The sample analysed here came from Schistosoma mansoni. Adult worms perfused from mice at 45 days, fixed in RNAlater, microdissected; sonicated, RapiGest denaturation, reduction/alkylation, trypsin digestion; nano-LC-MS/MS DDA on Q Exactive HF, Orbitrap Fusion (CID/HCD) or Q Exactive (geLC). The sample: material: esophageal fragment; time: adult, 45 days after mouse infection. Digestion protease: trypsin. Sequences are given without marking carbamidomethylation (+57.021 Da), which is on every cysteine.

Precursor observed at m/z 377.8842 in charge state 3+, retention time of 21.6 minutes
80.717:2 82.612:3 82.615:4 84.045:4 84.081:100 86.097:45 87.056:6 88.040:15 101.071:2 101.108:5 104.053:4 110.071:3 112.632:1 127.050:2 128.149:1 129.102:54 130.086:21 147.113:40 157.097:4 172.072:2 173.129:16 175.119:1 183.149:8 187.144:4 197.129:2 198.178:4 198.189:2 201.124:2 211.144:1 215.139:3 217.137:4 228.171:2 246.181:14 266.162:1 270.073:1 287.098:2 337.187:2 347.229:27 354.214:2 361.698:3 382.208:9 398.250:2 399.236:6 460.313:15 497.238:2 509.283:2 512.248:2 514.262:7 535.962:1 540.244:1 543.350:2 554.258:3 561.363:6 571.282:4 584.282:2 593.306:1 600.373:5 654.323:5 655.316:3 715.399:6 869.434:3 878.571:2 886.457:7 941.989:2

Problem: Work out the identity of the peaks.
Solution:
y(1) +K 147.113
y(2) +V 246.181
y(3) +T 347.229
y(4) +I 460.313
y(5) +T 561.363
b(2) +KV 228.171
b(4) +GN 399.236
b(5) +D 514.262
b(6) +G 571.282
b(9) +TIT 886.457
y(1)-18 129.102
y(1)-17 130.086
y(5)-18 543.350
y(6)-18 600.373
y(7)-18 715.399
b(2)-17 211.144
b(4)-17 382.208
b(5)-17 497.238
b(6)-17 554.258
b(7)-18 654.323
b(9)-17 869.434
a(1) 101.108
internal-VG 157.097
internal-GN 172.072
internal-TV-28 173.129
internal-TI-28 187.144
internal-TI-18 197.129
internal-TV 201.124
internal-TI 215.139
internal-GND 287.098
imm(K-17) 84.081
imm(L/I) 86.097
imm(N) 87.056
imm(D) 88.040

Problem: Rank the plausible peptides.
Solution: KVGNDGTITVK (prob. 99%)